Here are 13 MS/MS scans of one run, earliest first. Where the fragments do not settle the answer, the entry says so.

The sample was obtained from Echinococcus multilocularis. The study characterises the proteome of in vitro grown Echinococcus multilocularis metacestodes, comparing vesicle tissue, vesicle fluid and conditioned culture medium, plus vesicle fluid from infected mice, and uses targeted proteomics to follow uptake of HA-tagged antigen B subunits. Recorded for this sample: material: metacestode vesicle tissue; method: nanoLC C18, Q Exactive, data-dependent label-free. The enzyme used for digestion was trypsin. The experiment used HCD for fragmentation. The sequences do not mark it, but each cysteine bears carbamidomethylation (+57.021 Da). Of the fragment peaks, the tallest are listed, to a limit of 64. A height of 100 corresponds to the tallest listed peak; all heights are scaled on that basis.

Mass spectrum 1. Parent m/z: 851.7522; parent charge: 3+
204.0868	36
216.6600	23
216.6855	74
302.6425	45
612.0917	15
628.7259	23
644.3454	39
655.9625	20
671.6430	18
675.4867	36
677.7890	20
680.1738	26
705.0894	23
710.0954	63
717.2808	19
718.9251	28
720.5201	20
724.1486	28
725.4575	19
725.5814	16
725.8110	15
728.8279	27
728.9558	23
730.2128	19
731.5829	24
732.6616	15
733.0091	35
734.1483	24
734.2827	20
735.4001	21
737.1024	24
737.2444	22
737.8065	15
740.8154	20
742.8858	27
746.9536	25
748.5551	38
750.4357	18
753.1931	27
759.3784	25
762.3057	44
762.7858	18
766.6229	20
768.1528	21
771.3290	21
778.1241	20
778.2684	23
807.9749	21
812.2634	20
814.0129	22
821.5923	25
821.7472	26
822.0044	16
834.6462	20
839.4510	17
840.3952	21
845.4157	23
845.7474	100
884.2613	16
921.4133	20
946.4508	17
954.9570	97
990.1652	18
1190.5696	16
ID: RGARPSQGQQSQQQQQDQVQNR at M+1 [toss-up]
Ions assigned: 644.3454 y5, 759.3784 y6, 954.9570 b17++, 735.4001 b7-H2O, 946.4508 b17-NH3++, 845.4157 p-H2O+++, 845.7474 p-NH3+++

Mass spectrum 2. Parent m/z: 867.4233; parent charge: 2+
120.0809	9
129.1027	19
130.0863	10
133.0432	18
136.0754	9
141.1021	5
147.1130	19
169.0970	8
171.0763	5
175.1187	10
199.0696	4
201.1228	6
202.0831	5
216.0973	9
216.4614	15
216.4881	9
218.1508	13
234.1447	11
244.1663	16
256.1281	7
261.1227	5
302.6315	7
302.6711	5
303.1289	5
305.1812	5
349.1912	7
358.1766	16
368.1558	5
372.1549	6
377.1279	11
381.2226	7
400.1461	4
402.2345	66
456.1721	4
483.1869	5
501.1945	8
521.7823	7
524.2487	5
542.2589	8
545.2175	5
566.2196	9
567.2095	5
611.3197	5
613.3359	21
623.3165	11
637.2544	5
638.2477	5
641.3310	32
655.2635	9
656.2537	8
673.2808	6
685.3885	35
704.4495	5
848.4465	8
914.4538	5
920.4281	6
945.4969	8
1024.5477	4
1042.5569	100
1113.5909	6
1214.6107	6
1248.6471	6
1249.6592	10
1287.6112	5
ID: ESSNTTAPPYPSVPASK at M+1 [near certain]
Ions assigned: 147.1130 y1, 234.1447 y2, 305.1812 y3, 402.2345 y4, 685.3885 y7, 848.4465 y8, 945.4969 y9, 1042.5569 y10, 521.7823 y10++, 1113.5909 y11, 129.1027 y1-H2O, 130.0863 y1-NH3, 1024.5477 y10-H2O, 199.0696 b2-H2O, 400.1461 b4-H2O, 501.1945 b5-H2O, 673.2808 b7-H2O, 141.1021 internal-AP-CO, 169.0970 internal-AP, 202.0831 internal-SN, 216.0973 internal-NT, 256.1281 internal-PAS, 261.1227 internal-PY, 303.1289 internal-SNT, 358.1766 internal-PPY, 542.2589 internal-PPYPS, 641.3310 internal-PPYPSV, 136.0754 Y immonium

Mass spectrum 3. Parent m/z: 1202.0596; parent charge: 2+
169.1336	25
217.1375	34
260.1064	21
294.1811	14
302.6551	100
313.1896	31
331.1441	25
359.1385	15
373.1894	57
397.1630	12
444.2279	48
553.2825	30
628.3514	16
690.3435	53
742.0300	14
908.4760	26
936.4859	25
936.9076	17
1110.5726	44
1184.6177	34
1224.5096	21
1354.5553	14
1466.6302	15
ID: LMQALANGHLECTGTDHCVFK at M+1 [very likely]
Ions assigned: 294.1811 y2, 553.2825 y4, 690.3435 y5, 1224.5096 y10, 1466.6302 y12, 373.1894 b3, 444.2279 b4, 628.3514 b6, 936.4859 b9, 217.1375 a2, 908.4760 a9, 260.1064 internal-MQ, 313.1896 internal-QAL, 331.1441 internal-MQA, 397.1630 internal-HCV

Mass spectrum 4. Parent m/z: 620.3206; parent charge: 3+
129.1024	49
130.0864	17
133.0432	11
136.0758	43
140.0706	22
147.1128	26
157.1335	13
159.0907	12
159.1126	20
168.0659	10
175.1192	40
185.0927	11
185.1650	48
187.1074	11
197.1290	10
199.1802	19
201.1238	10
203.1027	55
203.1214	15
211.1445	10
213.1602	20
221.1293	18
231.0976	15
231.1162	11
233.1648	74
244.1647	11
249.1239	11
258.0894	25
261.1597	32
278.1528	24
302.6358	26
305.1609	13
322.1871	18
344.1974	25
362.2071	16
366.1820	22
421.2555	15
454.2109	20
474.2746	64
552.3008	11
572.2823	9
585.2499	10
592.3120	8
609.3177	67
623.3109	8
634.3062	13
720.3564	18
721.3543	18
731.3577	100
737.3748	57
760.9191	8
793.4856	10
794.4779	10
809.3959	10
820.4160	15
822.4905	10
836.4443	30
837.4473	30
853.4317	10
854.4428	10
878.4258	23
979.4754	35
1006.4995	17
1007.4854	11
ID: VLGSGVTSSTMVQGMVFR at M+3 [very likely]
Ions assigned: 175.1192 y1, 322.1871 y2, 421.2555 y3, 552.3008 y4, 609.3177 y5, 305.1609 y5++, 737.3748 y6, 836.4443 y7, 213.1602 b2, 720.3564 y6-NH3, 185.1650 a2, 721.3543 y6-NH3 M+1, 837.4473 y7 M+1

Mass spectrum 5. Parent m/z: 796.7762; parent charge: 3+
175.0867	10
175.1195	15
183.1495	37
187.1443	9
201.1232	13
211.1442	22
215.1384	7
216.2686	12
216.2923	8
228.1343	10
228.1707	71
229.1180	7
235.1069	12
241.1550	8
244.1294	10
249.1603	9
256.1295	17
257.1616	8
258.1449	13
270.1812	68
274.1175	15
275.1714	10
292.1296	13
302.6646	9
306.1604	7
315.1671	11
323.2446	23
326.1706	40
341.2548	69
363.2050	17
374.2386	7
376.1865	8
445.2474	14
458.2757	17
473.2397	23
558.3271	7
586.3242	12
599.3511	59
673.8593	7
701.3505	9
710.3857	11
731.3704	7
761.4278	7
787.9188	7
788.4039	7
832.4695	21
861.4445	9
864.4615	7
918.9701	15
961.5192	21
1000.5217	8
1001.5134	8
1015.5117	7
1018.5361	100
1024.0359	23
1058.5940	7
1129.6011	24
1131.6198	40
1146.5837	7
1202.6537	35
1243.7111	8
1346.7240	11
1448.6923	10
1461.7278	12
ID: VKIPLDFIDSLQGPHQPGAVQK at M+1 [near certain]
Ions assigned: 275.1714 y2, 374.2386 y3, 599.3511 y6, 864.4615 y8, 961.5192 y9, 1018.5361 y10, 1146.5837 y11, 1346.7240 y13, 673.8593 y13++, 1461.7278 y14, 731.3704 y14++, 787.9188 y15++, 861.4445 y16++, 918.9701 y17++, 1024.0359 y19++, 228.1707 b2, 341.2548 b3, 257.1616 y2-H2O, 258.1449 y2-NH3, 710.3857 y7-NH3, 1001.5134 y10-NH3, 1015.5117 y19-NH3++, 211.1442 b2-NH3, 323.2446 b3-H2O, 201.1232 internal-SL, 228.1343 internal-VQ, 229.1180 internal-LD, 326.1706 internal-PLD, 376.1865 internal-LDF, 473.2397 internal-PLDF, 586.3242 internal-PLDFI, 701.3505 internal-PLDFID

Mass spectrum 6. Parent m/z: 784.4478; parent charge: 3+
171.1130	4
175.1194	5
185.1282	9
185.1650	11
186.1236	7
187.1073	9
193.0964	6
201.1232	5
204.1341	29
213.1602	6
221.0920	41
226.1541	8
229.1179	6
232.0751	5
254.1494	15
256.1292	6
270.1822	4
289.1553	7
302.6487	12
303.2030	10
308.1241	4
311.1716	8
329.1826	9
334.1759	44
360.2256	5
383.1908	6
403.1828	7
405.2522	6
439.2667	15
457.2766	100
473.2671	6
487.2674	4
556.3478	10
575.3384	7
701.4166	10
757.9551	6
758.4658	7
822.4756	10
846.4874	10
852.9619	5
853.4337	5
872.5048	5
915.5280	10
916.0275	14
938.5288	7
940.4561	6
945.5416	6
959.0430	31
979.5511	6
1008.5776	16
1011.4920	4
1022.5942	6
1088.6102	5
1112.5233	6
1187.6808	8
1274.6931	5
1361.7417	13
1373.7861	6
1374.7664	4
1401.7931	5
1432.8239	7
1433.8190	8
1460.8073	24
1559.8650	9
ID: YGIVSSVEIPRPIPGVEVPGVGK at M+2 [near certain]
Ions assigned: 204.1341 y2, 303.2030 y3, 360.2256 y4, 457.2766 y5, 556.3478 y6, 938.5288 y10, 701.4166 y14++, 757.9551 y15++, 822.4756 y16++, 915.5280 y18++, 959.0430 y19++, 1008.5776 y20++, 221.0920 b2, 334.1759 b3, 186.1236 y2-H2O, 187.1073 y2-NH3, 193.0964 a2, 171.1130 internal-GI, 185.1650 internal-IV-CO, 201.1232 internal-VE-CO, 213.1602 internal-IV, 229.1179 internal-VE, 254.1494 internal-PGV, 270.1822 internal-GIV, 311.1716 internal-PGVG, 383.1908 internal-PGVE, 403.1828 internal-SSVE, 916.0275 y18++ M+1

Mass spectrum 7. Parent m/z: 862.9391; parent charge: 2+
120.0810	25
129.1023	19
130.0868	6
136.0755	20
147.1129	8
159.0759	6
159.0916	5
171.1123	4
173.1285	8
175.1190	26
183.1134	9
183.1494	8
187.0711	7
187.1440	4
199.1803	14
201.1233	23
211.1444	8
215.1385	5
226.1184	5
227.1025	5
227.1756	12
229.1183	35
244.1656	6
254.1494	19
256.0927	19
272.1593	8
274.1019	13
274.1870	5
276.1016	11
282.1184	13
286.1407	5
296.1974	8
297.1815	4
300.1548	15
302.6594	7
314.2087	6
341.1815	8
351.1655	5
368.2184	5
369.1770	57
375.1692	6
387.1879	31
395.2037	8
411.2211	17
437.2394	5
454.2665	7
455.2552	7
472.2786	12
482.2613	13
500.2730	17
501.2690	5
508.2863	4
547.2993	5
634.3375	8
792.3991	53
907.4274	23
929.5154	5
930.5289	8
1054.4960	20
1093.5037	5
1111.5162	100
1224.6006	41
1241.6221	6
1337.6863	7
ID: IDASLIGFN(deam)GTSSWVR at M+1 [very likely]
Ions assigned: 175.1190 y1, 274.1870 y2, 547.2993 y4, 634.3375 y5, 792.3991 y7, 907.4274 y8, 1054.4960 y9, 1111.5162 y10, 1224.6006 y11, 1337.6863 y12, 229.1183 b2, 300.1548 b3, 387.1879 b4, 500.2730 b5, 1093.5037 y10-H2O, 369.1770 b4-H2O, 482.2613 b5-H2O, 201.1233 a2, 272.1593 a3, 472.2786 a5, 159.0759 internal-AS, 171.1123 internal-IG, 187.0711 internal-DA, 199.1803 internal-LI-CO, 227.1756 internal-LI, 256.0927 internal-DAS-H2O, 274.1019 internal-DAS, 296.1974 internal-SLI-H2O, 314.2087 internal-SLI, 120.0810 F immonium, 159.0916 W immonium

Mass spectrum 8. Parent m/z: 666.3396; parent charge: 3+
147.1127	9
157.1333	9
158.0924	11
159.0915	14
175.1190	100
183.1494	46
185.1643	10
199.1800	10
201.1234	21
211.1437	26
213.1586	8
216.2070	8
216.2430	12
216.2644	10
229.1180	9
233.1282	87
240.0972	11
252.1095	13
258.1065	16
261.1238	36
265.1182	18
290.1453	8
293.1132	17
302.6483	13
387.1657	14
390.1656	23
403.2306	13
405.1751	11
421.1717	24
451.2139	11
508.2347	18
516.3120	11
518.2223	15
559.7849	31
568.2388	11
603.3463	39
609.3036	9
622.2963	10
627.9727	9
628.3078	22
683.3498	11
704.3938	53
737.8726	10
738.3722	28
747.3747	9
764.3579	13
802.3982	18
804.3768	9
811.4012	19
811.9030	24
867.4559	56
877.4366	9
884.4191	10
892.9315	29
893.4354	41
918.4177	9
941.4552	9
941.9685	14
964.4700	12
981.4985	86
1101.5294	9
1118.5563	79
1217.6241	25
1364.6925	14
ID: LPYEQFVHNYTSLLDR at M+2 [near certain]
Ions assigned: 175.1190 y1, 290.1453 y2, 403.2306 y3, 516.3120 y4, 603.3463 y5, 704.3938 y6, 867.4559 y7, 981.4985 y8, 1118.5563 y9, 559.7849 y9++, 1217.6241 y10, 1364.6925 y11, 811.4012 y13++, 892.9315 y14++, 941.4552 y15++, 627.9727 y15+++, 211.1437 b2, 877.4366 b7, 158.0924 y1-NH3, 964.4700 y8-NH3, 1101.5294 y9-NH3, 737.8726 y12-H2O++, 738.3722 y12-NH3++, 802.3982 y13-H2O++, 884.4191 y14-NH3++, 183.1494 a2, 201.1234 internal-SL, 229.1180 internal-LD, 233.1282 internal-PY-CO, 240.0972 internal-EQ-H2O, 252.1095 internal-HN, 258.1065 internal-EQ, 261.1238 internal-PY, 265.1182 internal-YT, 293.1132 internal-YE, 387.1657 internal-EQF-H2O, 390.1656 internal-PYE, 405.1751 internal-EQF, 421.1717 internal-YEQ, 518.2223 internal-PYEQ, 568.2388 internal-YEQF, 764.3579 internal-PYEQFV, 628.3078 y15+++ M+1, 811.9030 y13++ M+1, 893.4354 y14++ M+1

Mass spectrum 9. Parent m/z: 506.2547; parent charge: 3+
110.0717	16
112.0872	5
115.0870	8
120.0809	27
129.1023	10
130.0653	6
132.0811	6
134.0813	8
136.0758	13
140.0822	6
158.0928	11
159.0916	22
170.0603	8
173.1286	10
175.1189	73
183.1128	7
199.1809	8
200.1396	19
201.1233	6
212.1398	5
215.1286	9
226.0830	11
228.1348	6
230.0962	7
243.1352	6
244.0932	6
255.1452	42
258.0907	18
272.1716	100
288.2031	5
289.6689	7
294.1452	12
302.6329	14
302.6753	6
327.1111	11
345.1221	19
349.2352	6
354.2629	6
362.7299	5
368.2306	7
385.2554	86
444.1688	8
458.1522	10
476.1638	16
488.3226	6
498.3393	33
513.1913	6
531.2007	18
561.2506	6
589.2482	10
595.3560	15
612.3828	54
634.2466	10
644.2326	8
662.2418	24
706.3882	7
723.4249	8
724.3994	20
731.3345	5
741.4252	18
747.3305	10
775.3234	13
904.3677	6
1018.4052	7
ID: WPCSMLENILPR at M+1 [very likely]; or PWCSMLENILPR at M+1 [long shot]
Ions assigned (first sequence): 175.1189 y1, 272.1716 y2, 385.2554 y3, 498.3393 y4, 612.3828 y5, 741.4252 y6, 444.1688 b3, 531.2007 b4, 662.2418 b5, 775.3234 b6, 904.3677 b7, 1018.4052 b8, 158.0928 y1-NH3, 255.1452 y2-NH3, 368.2306 y3-NH3, 595.3560 y5-NH3, 724.3994 y6-NH3, 513.1913 b4-H2O, 644.2326 b5-H2O, 634.2466 a5, 747.3305 a6, 200.1396 internal-NI-CO, 226.0830 internal-EN-H2O, 228.1348 internal-NI, 230.0962 internal-PC-CO, 243.1352 internal-LE, 244.0932 internal-EN, 258.0907 internal-PC, 327.1111 internal-PCS-H2O, 345.1221 internal-PCS, 476.1638 internal-PCSM, 589.2482 internal-PCSML, 112.0872 R-NH3 immonium, 159.0916 W immonium

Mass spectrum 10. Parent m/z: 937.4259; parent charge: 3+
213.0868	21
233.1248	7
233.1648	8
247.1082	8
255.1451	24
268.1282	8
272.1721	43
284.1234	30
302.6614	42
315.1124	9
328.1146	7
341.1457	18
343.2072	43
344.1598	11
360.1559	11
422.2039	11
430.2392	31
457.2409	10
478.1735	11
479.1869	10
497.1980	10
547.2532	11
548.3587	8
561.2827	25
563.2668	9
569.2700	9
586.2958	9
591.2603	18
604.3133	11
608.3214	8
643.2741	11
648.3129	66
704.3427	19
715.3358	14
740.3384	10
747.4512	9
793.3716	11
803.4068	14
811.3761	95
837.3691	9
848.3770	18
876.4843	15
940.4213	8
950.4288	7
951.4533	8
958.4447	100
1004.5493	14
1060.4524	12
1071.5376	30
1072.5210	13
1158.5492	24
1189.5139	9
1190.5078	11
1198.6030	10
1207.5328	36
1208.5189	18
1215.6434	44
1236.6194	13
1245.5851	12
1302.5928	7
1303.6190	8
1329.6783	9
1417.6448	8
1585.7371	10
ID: GTGQLFEDPDFP(ox)ADGSSLFYSMSAPR at M+2 [very likely]
Ions assigned: 272.1721 y2, 343.2072 y3, 430.2392 y4, 561.2827 y5, 648.3129 y6, 811.3761 y7, 958.4447 y8, 1071.5376 y9, 1158.5492 y10, 1245.5851 y11, 1302.5928 y12, 1417.6448 y13, 344.1598 b4, 457.2409 b5, 604.3133 b6, 848.3770 b8, 1060.4524 b10, 1207.5328 b11, 255.1451 y2-NH3, 793.3716 y7-H2O, 940.4213 y8-H2O, 586.2958 b6-H2O, 715.3358 b7-H2O, 1189.5139 b11-H2O, 1190.5078 b11-NH3, 213.0868 internal-DP, 328.1146 internal-DPD, 360.1559 internal-PDF

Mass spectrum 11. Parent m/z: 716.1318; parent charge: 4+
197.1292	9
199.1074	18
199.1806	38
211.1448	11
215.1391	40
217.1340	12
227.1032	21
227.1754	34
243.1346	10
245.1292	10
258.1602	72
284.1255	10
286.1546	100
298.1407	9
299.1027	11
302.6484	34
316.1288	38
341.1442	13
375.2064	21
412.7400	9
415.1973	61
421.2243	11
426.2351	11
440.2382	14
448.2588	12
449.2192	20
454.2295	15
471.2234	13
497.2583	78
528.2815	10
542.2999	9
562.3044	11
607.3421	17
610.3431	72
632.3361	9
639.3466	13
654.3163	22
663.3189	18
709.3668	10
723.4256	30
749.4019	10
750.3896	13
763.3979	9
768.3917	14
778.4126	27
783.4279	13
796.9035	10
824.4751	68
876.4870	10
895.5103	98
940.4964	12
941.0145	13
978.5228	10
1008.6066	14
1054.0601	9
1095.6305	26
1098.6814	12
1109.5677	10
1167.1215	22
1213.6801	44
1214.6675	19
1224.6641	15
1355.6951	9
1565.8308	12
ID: VWEIPEGGIGKEPLMESIATLIGHQR at M+1 [near certain]
Ions assigned: 440.2382 y3, 497.2583 y4, 610.3431 y5, 723.4256 y6, 824.4751 y7, 412.7400 y7++, 895.5103 y8, 448.2588 y8++, 1008.6066 y9, 1095.6305 y10, 1224.6641 y11, 1355.6951 y12, 1565.8308 y14, 783.4279 y14++, 940.4964 y17++, 1054.0601 y20++, 1167.1215 y22++, 778.4126 y22+++, 286.1546 b2, 415.1973 b3, 528.2815 b4, 1214.6675 y23-H2O++, 258.1602 a2, 197.1292 internal-TL-H2O, 199.1074 internal-PE-CO, 199.1806 internal-LI-CO, 211.1448 internal-IP, 215.1391 internal-TL, 227.1032 internal-PE, 227.1754 internal-LI, 243.1346 internal-EI, 245.1292 internal-LM, 284.1255 internal-PEG, 316.1288 internal-WE, 341.1442 internal-PEGG, 454.2295 internal-PEGGI, 471.2234 internal-EPLM

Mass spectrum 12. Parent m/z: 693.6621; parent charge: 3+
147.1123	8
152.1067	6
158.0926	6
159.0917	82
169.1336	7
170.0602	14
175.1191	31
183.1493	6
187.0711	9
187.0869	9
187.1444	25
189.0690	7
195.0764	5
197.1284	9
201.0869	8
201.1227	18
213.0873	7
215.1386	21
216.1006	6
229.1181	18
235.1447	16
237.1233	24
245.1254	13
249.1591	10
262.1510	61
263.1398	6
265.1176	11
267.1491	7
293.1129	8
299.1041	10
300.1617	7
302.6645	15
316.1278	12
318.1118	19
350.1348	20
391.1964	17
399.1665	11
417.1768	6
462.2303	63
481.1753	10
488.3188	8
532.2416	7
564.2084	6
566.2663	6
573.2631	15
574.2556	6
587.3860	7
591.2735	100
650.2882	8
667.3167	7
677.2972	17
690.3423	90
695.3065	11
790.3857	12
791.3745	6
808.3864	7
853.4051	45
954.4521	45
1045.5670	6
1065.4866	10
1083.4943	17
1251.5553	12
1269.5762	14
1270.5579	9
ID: LTMGEYIWETYVEAESR at M+2 [near certain]
Ions assigned: 175.1191 y1, 262.1510 y2, 391.1964 y3, 462.2303 y4, 591.2735 y5, 690.3423 y6, 853.4051 y7, 954.4521 y8, 1083.4943 y9, 1269.5762 y10, 215.1386 b2, 532.2416 b5, 695.3065 b6, 808.3864 b7, 158.0926 y1-NH3, 245.1254 y2-NH3, 573.2631 y5-H2O, 1065.4866 y9-H2O, 1251.5553 y10-H2O, 197.1284 b2-H2O, 677.2972 b6-H2O, 790.3857 b7-H2O, 187.1444 a2, 667.3167 a6, 187.0711 internal-GE, 189.0690 internal-MG, 201.0869 internal-EA, 201.1227 internal-VE-CO, 229.1181 internal-VE, 235.1447 internal-YV-CO, 237.1233 internal-TY-CO, 263.1398 internal-YV, 265.1176 internal-TY, 293.1129 internal-EY, 316.1278 internal-WE, 318.1118 internal-MGE, 350.1348 internal-GEY, 399.1665 internal-WET-H2O, 417.1768 internal-WET, 481.1753 internal-MGEY, 159.0917 W immonium

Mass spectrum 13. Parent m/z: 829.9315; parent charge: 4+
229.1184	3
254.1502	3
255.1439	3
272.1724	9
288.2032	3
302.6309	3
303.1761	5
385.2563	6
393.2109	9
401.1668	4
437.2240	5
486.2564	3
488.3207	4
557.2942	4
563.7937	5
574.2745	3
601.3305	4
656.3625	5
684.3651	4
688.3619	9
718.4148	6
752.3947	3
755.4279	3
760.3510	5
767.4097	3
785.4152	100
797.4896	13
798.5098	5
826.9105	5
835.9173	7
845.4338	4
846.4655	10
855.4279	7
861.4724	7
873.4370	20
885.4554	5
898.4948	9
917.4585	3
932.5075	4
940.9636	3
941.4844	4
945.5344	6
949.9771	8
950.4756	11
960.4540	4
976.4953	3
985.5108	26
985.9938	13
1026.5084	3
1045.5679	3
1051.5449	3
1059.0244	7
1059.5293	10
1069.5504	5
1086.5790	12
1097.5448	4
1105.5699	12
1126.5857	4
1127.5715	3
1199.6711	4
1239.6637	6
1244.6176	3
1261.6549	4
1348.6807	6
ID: EHGLHWLPVGIQSSEVEAFLTSLPSSEIPR at M+1 [near certain]
Ions assigned: 272.1724 y2, 385.2563 y3, 601.3305 y5, 688.3619 y6, 785.4152 y7, 393.2109 y7++, 898.4948 y8, 1086.5790 y10, 1199.6711 y11, 574.2745 b5, 760.3510 b6, 873.4370 b7, 437.2240 b7++, 1069.5504 b9, 1126.5857 b10, 563.7937 b10++, 1239.6637 b11, 684.3651 b12++, 835.9173 b15++, 885.4554 b16++, 949.9771 b17++, 1059.0244 b19++, 255.1439 y2-NH3, 767.4097 y7-H2O, 855.4279 b7-H2O, 1051.5449 b9-H2O, 826.9105 b15-H2O++, 940.9636 b17-H2O++, 976.4953 b18-H2O++, 229.1184 internal-EV, 254.1502 internal-PVG, 401.1668 internal-PSSE, 950.4756 b17++ M+1, 1059.5293 b19++ M+1